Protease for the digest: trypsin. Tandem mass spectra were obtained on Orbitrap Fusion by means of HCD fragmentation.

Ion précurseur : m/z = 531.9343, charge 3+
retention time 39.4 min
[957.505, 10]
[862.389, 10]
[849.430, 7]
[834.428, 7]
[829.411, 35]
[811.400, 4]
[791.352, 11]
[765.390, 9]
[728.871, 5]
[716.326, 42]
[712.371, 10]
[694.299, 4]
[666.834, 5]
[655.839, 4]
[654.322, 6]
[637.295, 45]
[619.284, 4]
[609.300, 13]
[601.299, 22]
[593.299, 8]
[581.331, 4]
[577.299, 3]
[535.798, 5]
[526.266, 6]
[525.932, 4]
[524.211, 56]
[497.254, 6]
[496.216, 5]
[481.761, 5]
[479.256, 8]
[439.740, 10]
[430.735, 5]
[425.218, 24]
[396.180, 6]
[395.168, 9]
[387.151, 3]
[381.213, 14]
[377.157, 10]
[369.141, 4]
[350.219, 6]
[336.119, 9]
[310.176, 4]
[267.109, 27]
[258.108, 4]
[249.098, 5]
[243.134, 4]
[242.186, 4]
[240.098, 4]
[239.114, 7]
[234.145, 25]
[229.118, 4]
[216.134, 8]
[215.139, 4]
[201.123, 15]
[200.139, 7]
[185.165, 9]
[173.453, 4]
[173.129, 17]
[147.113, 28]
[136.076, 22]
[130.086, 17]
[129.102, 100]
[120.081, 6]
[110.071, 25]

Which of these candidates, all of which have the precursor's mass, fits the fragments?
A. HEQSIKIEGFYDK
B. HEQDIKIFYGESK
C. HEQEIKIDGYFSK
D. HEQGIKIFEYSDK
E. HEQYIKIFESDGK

C

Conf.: almost certain, 99%
Assigned peaks: imm H at 110.07 | imm F at 120.08 | y1-18 at 129.10 | y1-17 at 130.09 | imm Y at 136.08 | y1 at 147.11 | internal ID-28 at 201.12 | internal EI-28 at 215.14 | y2-18 at 216.13 | internal ID at 229.12 | y2 at 234.15 | a2 at 239.11 | internal EQ-18 at 240.10 | internal IK at 242.19 | internal EI at 243.13 | b2-18 at 249.10 | internal EQ at 258.11 | b2 at 267.11 | internal DGY at 336.12 | internal EQE-18 at 369.14 | b3-18 at 377.16 | y3 at 381.21 | internal EQE at 387.15 | b3 at 395.17 | b7-18^2 at 430.74 | b7^2 at 439.74 | y8^2 at 479.26 | a4 at 496.22 | b8^2 at 497.25 | b4 at 524.21 | precursor-18^3 at 525.93 | precursor-17^3 at 526.27 | y9^2 at 535.80 | y5 at 601.30 | a5 at 609.30 | b5-18 at 619.28 | b5 at 637.30 | y11-17^2 at 655.84 | y6 at 716.33 | y12^2 at 728.87 | b6 at 765.39 | y7-18 at 811.40 | y7 at 829.41 | y8 at 957.51